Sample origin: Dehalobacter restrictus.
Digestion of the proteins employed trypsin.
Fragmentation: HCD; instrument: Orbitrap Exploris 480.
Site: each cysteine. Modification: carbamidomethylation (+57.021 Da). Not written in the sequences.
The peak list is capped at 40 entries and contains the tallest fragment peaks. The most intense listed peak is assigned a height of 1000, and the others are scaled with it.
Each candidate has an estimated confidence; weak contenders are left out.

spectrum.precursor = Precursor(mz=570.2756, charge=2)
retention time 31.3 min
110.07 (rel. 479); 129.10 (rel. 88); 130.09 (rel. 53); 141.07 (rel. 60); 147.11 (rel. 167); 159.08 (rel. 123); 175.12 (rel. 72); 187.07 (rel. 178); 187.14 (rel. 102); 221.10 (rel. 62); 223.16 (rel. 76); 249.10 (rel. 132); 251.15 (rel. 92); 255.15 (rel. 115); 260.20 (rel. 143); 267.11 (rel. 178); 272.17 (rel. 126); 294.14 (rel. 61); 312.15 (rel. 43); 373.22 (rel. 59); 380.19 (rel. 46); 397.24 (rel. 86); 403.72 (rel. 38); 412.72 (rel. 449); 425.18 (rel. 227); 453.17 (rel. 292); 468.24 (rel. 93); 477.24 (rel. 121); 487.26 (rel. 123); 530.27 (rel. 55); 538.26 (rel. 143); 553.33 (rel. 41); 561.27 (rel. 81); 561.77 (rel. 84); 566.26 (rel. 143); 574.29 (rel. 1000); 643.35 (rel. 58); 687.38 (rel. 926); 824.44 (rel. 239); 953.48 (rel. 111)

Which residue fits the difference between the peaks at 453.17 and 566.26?
Observed 113.09, residue mass 113.08, matched to leucine or isoleucine (L/I).

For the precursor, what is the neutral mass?
The value is 1138.537 Da, the product of (m/z − 1.00728) and 2.

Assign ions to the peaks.
m/z 574.29: y5
m/z 687.38: y6
m/z 110.07: immonium H
m/z 412.72: y7++
m/z 453.17: b4
m/z 824.44: y7
m/z 425.18: a4
m/z 267.11: int EH
m/z 187.07: b2
m/z 538.26: a5
m/z 566.26: b5
m/z 249.10: int EH-H2O
m/z 272.17: y2
m/z 159.08: a2
m/z 487.26: y4
m/z 477.24: y8++
m/z 255.15: y2-NH3
m/z 953.48: y8
m/z 468.24: y8-H2O++
m/z 251.15: int HL
m/z 561.77: parent-NH3++
m/z 561.27: parent-H2O++
m/z 223.16: int HL-CO
m/z 175.12: y1
m/z 373.22: y3
m/z 380.19: int EHL
m/z 403.72: y7-H2O++

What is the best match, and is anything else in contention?
GEEHLSNTPR
ID confidence: 99%

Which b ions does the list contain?
b2, b4 and b5.